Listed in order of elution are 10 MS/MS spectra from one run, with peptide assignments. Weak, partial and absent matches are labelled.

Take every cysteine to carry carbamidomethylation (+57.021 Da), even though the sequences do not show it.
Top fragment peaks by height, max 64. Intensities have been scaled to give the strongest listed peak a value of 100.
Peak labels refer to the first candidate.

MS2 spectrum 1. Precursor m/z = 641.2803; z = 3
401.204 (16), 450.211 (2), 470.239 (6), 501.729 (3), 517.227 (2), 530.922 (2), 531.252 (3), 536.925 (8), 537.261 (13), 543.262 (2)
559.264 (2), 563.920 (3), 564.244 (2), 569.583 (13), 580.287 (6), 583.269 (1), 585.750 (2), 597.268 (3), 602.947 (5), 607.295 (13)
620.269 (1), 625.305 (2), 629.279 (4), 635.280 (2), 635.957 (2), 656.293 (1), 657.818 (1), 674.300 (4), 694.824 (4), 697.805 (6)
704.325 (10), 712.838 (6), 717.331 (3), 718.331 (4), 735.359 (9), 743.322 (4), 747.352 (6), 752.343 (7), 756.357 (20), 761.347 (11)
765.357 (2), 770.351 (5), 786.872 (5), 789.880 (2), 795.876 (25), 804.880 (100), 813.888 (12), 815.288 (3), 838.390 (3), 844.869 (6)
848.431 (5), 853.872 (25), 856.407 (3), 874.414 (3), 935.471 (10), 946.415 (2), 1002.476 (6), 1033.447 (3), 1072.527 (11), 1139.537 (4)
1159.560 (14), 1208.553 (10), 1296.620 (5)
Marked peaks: 946.415 (y7) | 1033.447 (y8 +S) | 517.227 (y8^2) | 585.750 (y9^2 +H) | 629.279 (y10^2 +S) | 697.805 (y11^2 +H) | 853.872 (y14^2 +PSQ) | 569.583 (y14^3) | 752.343 (b7) | 470.239 (y4-98) | 607.295 (y5-98) | 735.359 (y6-98) | 848.431 (y7-98) | 935.471 (y8-98) | 1072.527 (y9-98) | 1159.560 (y10-98) | 580.287 (y10-98^2) | 620.269 (y10-18^2) | 1296.620 (y11-98) | 712.838 (y12-98^2) | 756.357 (y13-98^2) | 804.880 (y14-98^2) | 844.869 (y14-18^2) | 635.280 (p-18^3) | 450.211 (internal-PSQH) | 674.300 (internal-PSQHSH)
Candidate peptides:
1. NTPSQHSHSIQHS[Phospho]PER	almost certain, 99%

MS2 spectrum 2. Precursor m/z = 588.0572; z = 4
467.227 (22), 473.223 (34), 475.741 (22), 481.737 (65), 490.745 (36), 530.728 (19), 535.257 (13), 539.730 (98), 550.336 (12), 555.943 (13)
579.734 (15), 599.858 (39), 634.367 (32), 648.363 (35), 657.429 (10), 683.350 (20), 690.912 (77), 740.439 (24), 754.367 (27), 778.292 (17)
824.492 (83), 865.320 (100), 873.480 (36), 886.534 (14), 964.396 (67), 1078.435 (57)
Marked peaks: 657.429 (y6) | 886.534 (y8 +TQ) | 599.858 (y11^2 +PSK) | 873.480 (y16^2) | 634.367 (y12-98^2) | 690.912 (y13-98^2) | 824.492 (y16-98^2)
Candidate peptides:
1. GTDTQTPAVLS[Phospho]PSKTQATLKPK	highly likely, 90%

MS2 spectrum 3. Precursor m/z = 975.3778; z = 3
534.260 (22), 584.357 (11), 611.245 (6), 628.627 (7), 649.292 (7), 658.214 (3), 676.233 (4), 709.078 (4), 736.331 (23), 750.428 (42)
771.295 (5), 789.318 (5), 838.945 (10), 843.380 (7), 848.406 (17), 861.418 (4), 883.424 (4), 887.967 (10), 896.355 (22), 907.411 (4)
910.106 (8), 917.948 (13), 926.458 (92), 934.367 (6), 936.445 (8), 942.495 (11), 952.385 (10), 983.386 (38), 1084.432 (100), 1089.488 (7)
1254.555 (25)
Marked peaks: 534.260 (y5) | 649.292 (y6 +D) | 736.331 (y7 +S) | 896.355 (y8 +C) | 983.386 (y9 +S) | 1084.432 (y10 +T) | 1254.555 (y12 +GI) | 676.233 (b7-98) | 789.318 (b8-98) | 952.385 (b9-98)
Candidate peptides:
1. ASDSMDS[Phospho]LYSGQSSSSGITSCSDGTSNR	less likely, 15%
2. ASDS[Phospho]MDSLYSGQSSSSGITSCSDGTSNR	less likely, 10%
3. AS[Phospho]DSMDSLYSGQSSSSGITSCSDGTSNR	less likely, 10%
4. ASDSMDSLYSGQSS[Phospho]SSGITSCSDGTSNR	less likely, 10%
The site of the modification is ambiguous.

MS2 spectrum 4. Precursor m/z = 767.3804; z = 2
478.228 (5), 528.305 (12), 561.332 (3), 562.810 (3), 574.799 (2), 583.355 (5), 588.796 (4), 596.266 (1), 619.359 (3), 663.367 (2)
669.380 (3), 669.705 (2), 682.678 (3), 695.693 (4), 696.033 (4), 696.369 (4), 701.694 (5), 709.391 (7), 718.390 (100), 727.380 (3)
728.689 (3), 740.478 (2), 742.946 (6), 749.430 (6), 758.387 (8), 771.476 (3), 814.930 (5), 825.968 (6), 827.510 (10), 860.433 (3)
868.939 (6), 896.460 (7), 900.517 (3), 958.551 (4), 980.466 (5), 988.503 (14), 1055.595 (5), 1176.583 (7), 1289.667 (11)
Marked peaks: 740.478 (y6) | 827.510 (y7 +S) | 958.551 (y8 +M) | 1055.595 (y9 +P) | 528.305 (y9^2) | 619.359 (y11-98^2) | 478.228 (b5-98) | 980.466 (b9-98) | 1176.583 (b11-98) | 588.796 (b11-98^2) | 1289.667 (b12-98) | 718.390 (p-98^2)
Candidate peptides:
1. [Gln->pyro-Glu]-QSLS[Phospho]PMSQRPVLK	almost certain, 99%

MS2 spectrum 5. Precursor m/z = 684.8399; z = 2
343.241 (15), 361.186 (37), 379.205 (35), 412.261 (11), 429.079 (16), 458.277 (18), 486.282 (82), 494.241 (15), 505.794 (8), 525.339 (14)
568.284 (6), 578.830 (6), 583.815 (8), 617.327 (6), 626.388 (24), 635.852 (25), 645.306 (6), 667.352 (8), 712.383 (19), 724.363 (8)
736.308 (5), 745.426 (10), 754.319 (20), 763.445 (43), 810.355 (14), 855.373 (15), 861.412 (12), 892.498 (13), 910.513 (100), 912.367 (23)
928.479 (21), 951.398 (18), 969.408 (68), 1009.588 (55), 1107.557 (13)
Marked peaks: 724.363 (y6) | 861.412 (y7 +H) | 1107.557 (y9 +VF) | 361.186 (b3 +NFV) | 645.306 (b5 +FH) | 525.339 (y5-98) | 626.388 (y6-98) | 763.445 (y7-98) | 910.513 (y8-98) | 1009.588 (y9-98) | 578.830 (y10-98^2) | 635.852 (p-98^2)
Candidate peptides:
1. NFVFHTLS[Phospho]PVK	highly likely, 95%
2. NFVFHT[Phospho]LSPVK	less likely, 5%
The site of the modification is ambiguous.

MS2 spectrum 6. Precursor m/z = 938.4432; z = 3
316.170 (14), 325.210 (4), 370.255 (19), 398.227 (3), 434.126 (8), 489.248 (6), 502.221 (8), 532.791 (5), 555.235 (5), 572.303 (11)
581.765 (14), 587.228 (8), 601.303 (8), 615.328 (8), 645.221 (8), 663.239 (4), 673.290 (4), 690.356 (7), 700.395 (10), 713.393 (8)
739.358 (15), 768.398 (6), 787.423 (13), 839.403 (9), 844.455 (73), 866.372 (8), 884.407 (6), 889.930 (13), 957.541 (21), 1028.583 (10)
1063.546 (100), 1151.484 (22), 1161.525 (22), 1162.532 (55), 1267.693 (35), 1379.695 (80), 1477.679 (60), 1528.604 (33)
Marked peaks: 700.395 (y8) | 787.423 (y9 +S) | 844.455 (y10 +G) | 957.541 (y11 +L) | 1028.583 (y12 +A) | 1267.693 (y15 +PAA) | 663.239 (b6) | 645.221 (b6-18) | 1151.484 (b11-98) | 1528.604 (b14-18)
Candidate peptides:
1. TENGTCPS[Phospho]PPQPLSPAAALGSGSAAAVPK	about even, 60%
2. TENGTCPSPPQPLS[Phospho]PAAALGSGSAAAVPK	less likely, 30%
The site of the modification is ambiguous.

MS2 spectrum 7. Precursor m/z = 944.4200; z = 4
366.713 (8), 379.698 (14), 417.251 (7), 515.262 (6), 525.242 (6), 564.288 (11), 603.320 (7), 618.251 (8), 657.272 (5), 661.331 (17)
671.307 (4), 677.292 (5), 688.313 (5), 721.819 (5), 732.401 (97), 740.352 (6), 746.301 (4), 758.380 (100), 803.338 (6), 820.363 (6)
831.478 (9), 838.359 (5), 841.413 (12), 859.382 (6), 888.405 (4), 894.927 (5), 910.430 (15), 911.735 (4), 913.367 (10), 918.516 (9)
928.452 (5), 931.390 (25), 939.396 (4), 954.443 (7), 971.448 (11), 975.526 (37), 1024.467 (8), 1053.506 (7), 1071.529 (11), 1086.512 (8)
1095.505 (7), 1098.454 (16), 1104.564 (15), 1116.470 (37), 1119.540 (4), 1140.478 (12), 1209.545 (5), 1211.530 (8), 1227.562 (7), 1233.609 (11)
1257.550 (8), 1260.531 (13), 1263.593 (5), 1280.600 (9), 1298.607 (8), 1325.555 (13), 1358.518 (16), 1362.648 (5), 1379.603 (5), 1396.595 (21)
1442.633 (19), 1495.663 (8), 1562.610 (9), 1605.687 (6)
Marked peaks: 564.288 (y4) | 661.331 (y5 +P) | 758.380 (y6 +P) | 379.698 (y6^2) | 939.396 (y7 +T[Phospho]) | 1140.478 (y9 +NS) | 1211.530 (y10 +A) | 1325.555 (y11 +N) | 1396.595 (y12 +A) | 1495.663 (y13 +V) | 525.242 (b6) | 688.313 (b7 +Y) | 803.338 (b8 +D) | 931.390 (b10 +GA) | 1116.470 (b12 +GQ) | 1442.633 (b16) | 1605.687 (b17 +Y) | 841.413 (y7-98) | 928.452 (y8-98) | 1227.562 (y11-98) | 1298.607 (y12-98) | 913.367 (b10-18) | 1098.454 (b12-18) | 603.320 (internal-PSAAYL) | 618.251 (internal-PGNAYD)
Candidate peptides:
1. GQPGNAYDGAGQPSAAYLSMSQGAVANANST[Phospho]PPPYER	highly likely, 90%

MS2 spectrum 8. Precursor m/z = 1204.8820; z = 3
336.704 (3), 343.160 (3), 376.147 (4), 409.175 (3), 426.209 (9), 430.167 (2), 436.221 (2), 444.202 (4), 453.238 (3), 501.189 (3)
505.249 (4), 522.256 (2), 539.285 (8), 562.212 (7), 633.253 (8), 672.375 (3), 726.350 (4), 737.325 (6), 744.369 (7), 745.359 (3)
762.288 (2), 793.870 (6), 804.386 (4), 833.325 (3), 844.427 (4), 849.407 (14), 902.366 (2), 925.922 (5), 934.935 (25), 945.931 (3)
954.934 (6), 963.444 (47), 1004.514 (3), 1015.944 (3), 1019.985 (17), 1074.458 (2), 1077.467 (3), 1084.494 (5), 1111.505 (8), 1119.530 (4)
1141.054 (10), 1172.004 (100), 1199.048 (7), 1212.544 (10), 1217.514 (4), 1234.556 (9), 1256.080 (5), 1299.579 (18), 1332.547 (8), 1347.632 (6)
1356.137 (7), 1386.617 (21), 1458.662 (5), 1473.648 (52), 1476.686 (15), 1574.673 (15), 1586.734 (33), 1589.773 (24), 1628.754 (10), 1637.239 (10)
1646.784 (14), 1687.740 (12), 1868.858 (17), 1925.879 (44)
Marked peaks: 849.407 (y7) | 1111.505 (y9 +FD) | 1212.544 (y10 +T) | 1299.579 (y11 +S) | 1386.617 (y12 +S) | 1473.648 (y13 +S) | 737.325 (y13^2) | 1586.734 (y14 +L) | 793.870 (y14^2) | 1868.858 (y17 +PGQ) | 934.935 (y17^2) | 1925.879 (y18 +G) | 963.444 (y18^2) | 1019.985 (y19^2 +I) | 1084.494 (y20^2 +E) | 1141.054 (y21^2 +L) | 1256.080 (y23^2 +DD) | 1356.137 (y25^2 +SL) | 902.366 (b7) | 1217.514 (b10 +SLD) | 1332.547 (b11 +D) | 1574.673 (b13 +LE) | 1687.740 (b14 +I) | 744.369 (y6-18) | 745.359 (y6-17) | 925.922 (y17-18^2) | 954.934 (y18-17^2) | 1637.239 (y30-98^2) | 804.386 (b7-98) | 1004.514 (b9-98) | 1119.530 (b10-98) | 1234.556 (b11-98) | 1347.632 (b12-98) | 1476.686 (b13-98) | 1589.773 (b14-98) | 1646.784 (b15-98)
Candidate peptides:
1. KIS[Phospho]ENSYSLDDLEIGPGQLSSSTFDSEKNESR	more likely than not, 65%
2. KISENS[Phospho]YSLDDLEIGPGQLSSSTFDSEKNESR	less likely, 30%
The site of the modification is ambiguous.
Probably co-isolated: DNLTLWTSDTQGDEAEAGEGGEN, charge 2, m/z 1205.00; its peaks: 343.160 (b3) | 376.147 (y4) | 562.212 (y6) | 762.288 (y8) | 833.325 (y9)

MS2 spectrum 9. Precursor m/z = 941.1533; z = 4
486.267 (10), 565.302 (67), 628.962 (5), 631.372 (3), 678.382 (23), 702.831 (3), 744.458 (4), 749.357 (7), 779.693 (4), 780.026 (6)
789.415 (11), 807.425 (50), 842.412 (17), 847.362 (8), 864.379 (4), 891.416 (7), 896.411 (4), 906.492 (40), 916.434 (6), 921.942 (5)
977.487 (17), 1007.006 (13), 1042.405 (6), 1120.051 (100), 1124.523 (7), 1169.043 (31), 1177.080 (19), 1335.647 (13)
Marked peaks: 565.302 (y5) | 678.382 (y6 +I) | 807.425 (y7 +E) | 906.492 (y8 +V) | 749.357 (b6) | 864.379 (b7 +D) | 1124.523 (b9 +LF) | 789.415 (y7-18) | 1042.405 (b19-98^2)
Candidate peptides:
1. VEKDYNDLFDGDDMS[Phospho]NAGDFLNDNAVEIPSFSK	highly likely, 90%

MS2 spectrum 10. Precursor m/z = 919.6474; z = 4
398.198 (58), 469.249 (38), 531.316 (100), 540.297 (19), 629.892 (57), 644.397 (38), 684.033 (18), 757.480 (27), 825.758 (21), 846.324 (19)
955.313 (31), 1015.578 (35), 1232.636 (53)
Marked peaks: 531.316 (y5) | 644.397 (y6 +L) | 757.480 (y7 +L) | 1015.578 (y9 +EE)
Candidate peptides:
1. ALENGDADEPSFSDPEDFVDDVS[Phospho]EEELLGDVLK	less likely, 35%
2. ALENGDADEPS[Phospho]FSDPEDFVDDVSEEELLGDVLK	less likely, 10%
3. ALENGDADEPSFS[Phospho]DPEDFVDDVSEEELLGDVLK	less likely, 10%
The site of the modification is ambiguous.

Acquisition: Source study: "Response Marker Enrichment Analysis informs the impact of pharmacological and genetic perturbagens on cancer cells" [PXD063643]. The sample was obtained from Homo sapiens. Sample details: strain: P31/FUJ; material: acute myeloid leukaemia cell line cells; health: acute myeloid leukaemia; treatment: cytarabine; dose: 2 µM; time: 24 h; extract: phosphopeptide enrichment (TiO2). Proteins were cut into peptides with trypsin. Instrument for these spectra: Q Exactive.